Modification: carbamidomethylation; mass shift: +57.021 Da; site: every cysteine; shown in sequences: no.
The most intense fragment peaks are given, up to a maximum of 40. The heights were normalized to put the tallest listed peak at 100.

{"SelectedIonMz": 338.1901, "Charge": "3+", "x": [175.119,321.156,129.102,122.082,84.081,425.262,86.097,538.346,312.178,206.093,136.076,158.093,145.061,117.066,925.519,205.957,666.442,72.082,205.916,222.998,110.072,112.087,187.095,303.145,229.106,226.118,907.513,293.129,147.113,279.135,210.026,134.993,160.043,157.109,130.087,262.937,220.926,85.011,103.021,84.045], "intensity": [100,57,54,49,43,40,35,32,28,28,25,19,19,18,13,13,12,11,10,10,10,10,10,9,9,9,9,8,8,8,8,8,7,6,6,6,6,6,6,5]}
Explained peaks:
immonium K-NH3 84.081
immonium L/I 86.097
immonium H 110.072
immonium R-NH3 112.087
a2 117.066
b2 145.061
y1-H2O 157.109
y1-NH3 158.093
y1 175.119
b5-H2O++ 229.106
y2 312.178
y3 425.262
y4 538.346
y5 666.442
y8-H2O 907.513
y8 925.519
ID: SGSDKLIHR 99%
Precursor mass error: +2.3 ppm | Matched intensity: 52% | Bonds covered: 7 of 8 | Source protein: Leu/Val/Ile amino-acid permease (BAP2, P38084) | Taxon: Saccharomyces cerevisiae | Precursor neutral mass: 1011.548 Da | Order not shown by the fragments: S3-D4

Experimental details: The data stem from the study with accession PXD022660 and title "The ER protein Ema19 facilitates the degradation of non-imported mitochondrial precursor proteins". The study's record names Chlamydomonas reinhardtii and Saccharomyces cerevisiae. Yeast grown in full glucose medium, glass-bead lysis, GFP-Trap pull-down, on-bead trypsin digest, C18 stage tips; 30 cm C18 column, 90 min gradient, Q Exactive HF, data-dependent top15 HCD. Sample details: material: cell lysate; medium: full medium with 2% glucose; extract: GFP-Trap co-immunoprecipitation, on-bead tryptic digest. Proteolysis: trypsin. For these measurements the instrument was Q Exactive HF. These are deconvoluted peaks, so an ion of higher charge, the precursor included, can appear at its 1+ m/z.